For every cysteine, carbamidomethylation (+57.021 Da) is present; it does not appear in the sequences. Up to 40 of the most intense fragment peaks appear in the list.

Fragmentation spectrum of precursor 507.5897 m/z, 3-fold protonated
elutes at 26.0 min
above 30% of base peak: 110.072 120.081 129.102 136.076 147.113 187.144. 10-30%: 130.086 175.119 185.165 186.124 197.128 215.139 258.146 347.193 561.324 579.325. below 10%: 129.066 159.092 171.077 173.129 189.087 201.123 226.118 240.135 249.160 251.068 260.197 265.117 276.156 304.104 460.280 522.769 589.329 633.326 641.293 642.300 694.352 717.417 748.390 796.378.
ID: YKYADYGVTLAEK - 90%
Modified residues: none
Molecular formula: C71H105N15O22
Precursor mass error: -5.6 ppm
Share of listed intensity explained: 46%
Cleavages seen: 7 of 12
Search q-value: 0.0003
Observed mass: 1519.747 Da
Fragment ions: 129.102 = y1-H2O | 130.086 = y1-NH3 | 136.076 = Imm-Y | 147.113 = y1 | 258.146 = y2-H2O | 276.156 = y2 | 347.193 = y3 | 460.280 = y4 | 561.324 = y5 | 641.293 = b5 | 717.417 = y7

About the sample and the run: The sample is from Pocillopora acuta. Sample conditions: material: whole larvae (pool of 10); time: stage 4 settler. The digest was prepared with trypsin. Acquisition details: instrument Q Exactive HF, fragmentation HCD.